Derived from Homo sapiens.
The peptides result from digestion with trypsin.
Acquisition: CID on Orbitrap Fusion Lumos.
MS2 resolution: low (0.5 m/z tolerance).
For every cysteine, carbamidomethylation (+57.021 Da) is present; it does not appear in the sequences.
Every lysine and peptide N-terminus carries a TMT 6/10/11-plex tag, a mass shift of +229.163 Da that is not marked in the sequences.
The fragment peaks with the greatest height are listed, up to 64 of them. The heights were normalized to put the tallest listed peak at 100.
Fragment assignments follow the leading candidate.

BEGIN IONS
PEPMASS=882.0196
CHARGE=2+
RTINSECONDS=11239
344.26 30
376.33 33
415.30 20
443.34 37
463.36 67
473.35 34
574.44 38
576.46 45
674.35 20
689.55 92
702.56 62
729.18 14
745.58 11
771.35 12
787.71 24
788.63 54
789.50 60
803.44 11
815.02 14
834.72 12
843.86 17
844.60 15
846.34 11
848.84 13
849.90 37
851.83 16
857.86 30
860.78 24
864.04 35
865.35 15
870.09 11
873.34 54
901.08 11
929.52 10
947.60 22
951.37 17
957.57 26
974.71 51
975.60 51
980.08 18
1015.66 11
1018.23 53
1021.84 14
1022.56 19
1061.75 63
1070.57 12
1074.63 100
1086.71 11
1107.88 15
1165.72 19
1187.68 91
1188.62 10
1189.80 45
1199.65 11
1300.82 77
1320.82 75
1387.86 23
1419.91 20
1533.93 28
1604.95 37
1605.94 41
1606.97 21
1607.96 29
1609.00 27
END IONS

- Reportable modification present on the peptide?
  None.

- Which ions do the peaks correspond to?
  376.33 y1 +K, 463.36 y2 +S, 576.46 y3 +I, 689.55 y4 +L, 788.63 y5 +V, 974.71 y6 +W, 1061.75 y7 +S, 1189.80 y8 +Q, 1320.82 y9 +M, 1419.91 y10 +V, 344.26 b1 +N, 443.34 b2 +V, 574.44 b3 +M, 702.56 b4 +Q, 789.50 b5 +S, 975.60 b6 +W, 1074.63 b7 +V, 1187.68 b8 +L, 1300.82 b9 +I, 1387.86 b10 +S, 957.57 b6-H2O, 415.30 a2, 947.60 a6, 873.34 precursor-H2O^2, 1188.62 b8 13C

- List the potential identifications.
  NVMQSWVLISK
Probability: 99%